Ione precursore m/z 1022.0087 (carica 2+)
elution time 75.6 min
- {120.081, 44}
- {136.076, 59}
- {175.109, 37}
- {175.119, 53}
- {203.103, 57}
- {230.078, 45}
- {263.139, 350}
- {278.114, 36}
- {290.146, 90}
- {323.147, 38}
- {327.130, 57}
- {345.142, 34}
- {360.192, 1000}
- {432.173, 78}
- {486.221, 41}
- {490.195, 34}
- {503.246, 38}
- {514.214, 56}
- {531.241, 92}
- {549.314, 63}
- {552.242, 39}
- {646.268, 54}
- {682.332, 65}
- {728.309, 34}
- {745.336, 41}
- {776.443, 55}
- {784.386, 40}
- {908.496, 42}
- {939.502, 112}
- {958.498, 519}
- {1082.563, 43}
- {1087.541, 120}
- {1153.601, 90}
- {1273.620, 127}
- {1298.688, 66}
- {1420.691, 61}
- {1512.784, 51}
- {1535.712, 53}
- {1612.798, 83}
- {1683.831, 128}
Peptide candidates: {"TTDNVDVYNILLHNAPPF": "firm"}
PTMs: none; Molecular formula: C93H139N23O29; Precursor error: -3.9 ppm; Backbone bonds with an ion: 10 of 17; Precursor neutral mass: 2042.003 Da; Cleavage: one end was not made by the enzyme
Labelled peaks:
F immonium	120.081
Y immonium	136.076
a2	175.109
b2	203.103
internal DN	230.078
y2	263.139
internal YN	278.114
internal HNA	323.147
y3	360.192
b4	432.173
a5	503.246
b5-17	514.214
b5	531.241
b6	646.268
y6	682.332
b7-17	728.309
b7	745.336
y8	908.496
y11	1298.688
y13	1512.784
b14	1612.798
b15	1683.831

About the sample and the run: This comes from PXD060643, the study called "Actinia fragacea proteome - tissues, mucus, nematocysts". The sample was prepared from Actinia fragacea. Recorded for this sample: extract: SDT buffer protein extract, trypsin digest. The digesting enzyme was trypsin. Data were collected with HCD fragmentation on Q Exactive HF.